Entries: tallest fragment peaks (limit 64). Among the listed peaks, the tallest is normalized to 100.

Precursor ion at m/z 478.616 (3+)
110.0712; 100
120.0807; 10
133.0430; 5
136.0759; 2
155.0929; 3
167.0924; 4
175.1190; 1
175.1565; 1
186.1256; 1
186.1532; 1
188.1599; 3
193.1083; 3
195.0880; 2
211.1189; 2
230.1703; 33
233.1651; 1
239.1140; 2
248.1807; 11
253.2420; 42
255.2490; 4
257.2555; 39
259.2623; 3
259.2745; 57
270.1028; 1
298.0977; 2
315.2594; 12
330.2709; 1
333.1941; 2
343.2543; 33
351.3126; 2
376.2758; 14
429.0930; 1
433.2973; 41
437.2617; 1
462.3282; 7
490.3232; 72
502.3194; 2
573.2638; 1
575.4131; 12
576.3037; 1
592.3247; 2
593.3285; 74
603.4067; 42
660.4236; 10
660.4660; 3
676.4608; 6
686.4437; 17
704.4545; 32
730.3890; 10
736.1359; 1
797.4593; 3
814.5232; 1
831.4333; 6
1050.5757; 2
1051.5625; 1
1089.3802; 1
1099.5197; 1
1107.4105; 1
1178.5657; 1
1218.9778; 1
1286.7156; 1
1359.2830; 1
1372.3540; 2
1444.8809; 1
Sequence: [+229.1629]-LFITHC[+57.0215]GK[+229.1629]
Match confidence: 99%
Could also be: nothing close
Matched intensity: 71%; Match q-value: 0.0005
Peak annotations:
| m/z | ion |
|---|---|
| 110.07 | imm. H |
| 120.08 | imm. F |
| 133.04 | imm. C(cam) |
| 211.12 | int TH-28 |
| 230.17 | whole tag |
| 239.11 | int TH |
| 270.10 | int HC[+57.0215]-28 |
| 298.10 | int HC[+57.0215] |
| 315.26 | a1 |
| 343.25 | b1 |
| 376.28 | y1 |
| 433.30 | y2 |
| 462.33 | a2 |
| 490.32 | b2 |
| 575.41 | a3 |
| 576.30 | y3-17 |
| 593.33 | y3 |
| 603.41 | b3 |
| 676.46 | a4 |
| 686.44 | b4-18 |
| 704.45 | b4 |
| 730.39 | y4 |
| 831.43 | y5 |

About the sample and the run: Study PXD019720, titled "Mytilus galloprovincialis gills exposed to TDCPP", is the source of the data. Sample origin: Mytilus galloprovincialis. Recorded for this sample: run type: fraction series; material: gills; mixed conditions: control, solvent control (acetone) and TDCPP 10 µg/L at 7 and 28 days; extract: high pH reversed-phase peptide fraction; fraction: fraction 8. The peptides come from proteins digested with trypsin. Instrument | LTQ Orbitrap Elite.